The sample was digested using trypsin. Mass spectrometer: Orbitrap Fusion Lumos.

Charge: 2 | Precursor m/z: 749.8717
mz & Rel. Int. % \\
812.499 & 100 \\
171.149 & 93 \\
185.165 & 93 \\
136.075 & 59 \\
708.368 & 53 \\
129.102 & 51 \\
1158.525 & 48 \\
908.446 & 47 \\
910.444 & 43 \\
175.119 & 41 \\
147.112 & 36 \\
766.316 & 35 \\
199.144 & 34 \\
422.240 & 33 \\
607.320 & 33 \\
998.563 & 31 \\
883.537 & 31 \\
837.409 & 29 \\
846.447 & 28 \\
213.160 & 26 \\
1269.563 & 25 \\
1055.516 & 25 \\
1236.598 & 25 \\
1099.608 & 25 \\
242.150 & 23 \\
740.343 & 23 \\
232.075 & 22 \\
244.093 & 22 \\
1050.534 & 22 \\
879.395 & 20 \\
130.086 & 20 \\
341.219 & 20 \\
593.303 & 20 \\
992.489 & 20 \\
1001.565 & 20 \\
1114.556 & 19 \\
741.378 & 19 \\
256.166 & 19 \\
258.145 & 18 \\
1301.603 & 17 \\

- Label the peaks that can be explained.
  y1-18 at 129.102, y1-17 at 130.086, y1 at 147.112, a2 at 185.165, b2 at 213.160, y2-17 at 258.145, b3 at 341.219, y3 at 422.240, y5 at 607.320, y6 at 708.368, y7 at 837.409, y8 at 908.446, y9 at 1055.516, y10 at 1158.525, y11-17 at 1269.563

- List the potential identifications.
  VIQCFAETGQFQK - almost certain

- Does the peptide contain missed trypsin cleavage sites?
  None present.

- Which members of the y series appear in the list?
  y1, y3, y5, y6, y7, y8, y9 and y10.